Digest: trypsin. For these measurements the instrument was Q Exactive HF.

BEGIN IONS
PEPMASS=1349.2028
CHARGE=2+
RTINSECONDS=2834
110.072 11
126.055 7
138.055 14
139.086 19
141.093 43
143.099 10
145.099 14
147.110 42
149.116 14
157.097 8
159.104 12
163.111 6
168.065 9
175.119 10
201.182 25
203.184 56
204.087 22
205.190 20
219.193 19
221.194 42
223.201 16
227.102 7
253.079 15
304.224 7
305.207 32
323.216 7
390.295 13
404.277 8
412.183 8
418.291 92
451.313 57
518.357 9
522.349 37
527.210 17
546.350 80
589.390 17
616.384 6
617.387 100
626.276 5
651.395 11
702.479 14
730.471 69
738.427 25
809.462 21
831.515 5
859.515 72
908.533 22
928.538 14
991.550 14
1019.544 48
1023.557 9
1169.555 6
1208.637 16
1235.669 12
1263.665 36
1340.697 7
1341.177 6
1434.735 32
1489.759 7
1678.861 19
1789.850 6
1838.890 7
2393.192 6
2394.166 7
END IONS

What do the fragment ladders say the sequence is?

The precursor's neutral mass is 2696.391 Da, given m/z 1349.2028 and charge 2+.

y series, C-terminal end first, starting from the mass of water plus a proton (19.018):
y1 451.313: +432.295 = K(+304.21)
y2 522.349: +71.036 = A
y3 651.395: +129.046 = E
y4 738.427: +87.032 = S
y5 809.462: +71.035 = A
y6 908.533: +99.071 = V
y7 1023.557: +115.024 = D
y9 1208.637: +185.080 = a gap that could be A + N, or G + Q
y11 1434.735: +226.098 = a gap that could be E + P
y13 1678.861: +244.126 = a gap that could be F + P, or L/I + M
y14 1838.890: +160.029 = C(+57.02)
Step from the final y ion to the whole peptide (MH+): 858.51 = an open gap

From a start of one proton (1.007), the b ions read from the N-terminal end:
b1 418.291: +417.284 = L/I with the terminal +304.21
b2 546.350: +128.059 = Q
b3 617.387: +71.037 = A
b4 730.471: +113.084 = L/I
b5 859.515: +129.044 = E
b6 1019.544: +160.029 = C(+57.02)
b8 1263.665: +244.121 = a gap that could be F + P, or L/I + M
b10 1489.759: +226.094 = a gap that could be E + P
b(n) 1789.850: +300.091 = an open gap

Result: [iTRAQ8plex]-LQALEC[Carbamidomethyl]{244.121}{226.094}{185.080}DVASEAK[iTRAQ8plex], incomplete where a mass is shown. L is written for L/I.

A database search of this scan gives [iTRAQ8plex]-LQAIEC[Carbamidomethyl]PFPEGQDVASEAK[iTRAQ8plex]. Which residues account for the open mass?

244.121: PF, 244.121 by calculation
226.094: PE, 226.095 by calculation
185.080: GQ, 185.080 by calculation
Whole peptide: calculated 2696.394 Da, measured 2696.391.

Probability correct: 0.99
Peak identities: 451.313 is y1 +K[iTRAQ8plex], 522.349 is y2 +A, 651.395 is y3 +E, 738.427 is y4 +S, 809.462 is y5 +A, 908.533 is y6 +V, 1023.557 is y7 +D, 1208.637 is y9 +GQ, 1434.735 is y11 +PE, 1678.861 is y13 +PF, 1838.890 is y14 +C[Carbamidomethyl], 418.291 is b1 +[iTRAQ8plex]-L, 546.350 is b2 +Q, 617.387 is b3 +A, 730.471 is b4 +I, 859.515 is b5 +E, 1019.544 is b6 +C[Carbamidomethyl], 1263.665 is b8 +PF, 1489.759 is b10 +PE, 1789.850 is b13 +GQD, 390.295 is a1, 518.357 is a2, 589.390 is a3, 702.479 is a4, 831.515 is a5, 991.550 is a6, 1235.669 is a8, 1340.697 is prec-NH3++, 227.102 is internal-PE, 412.183 is internal-PEGQ, 527.210 is internal-PEGQD, 626.276 is internal-PEGQDV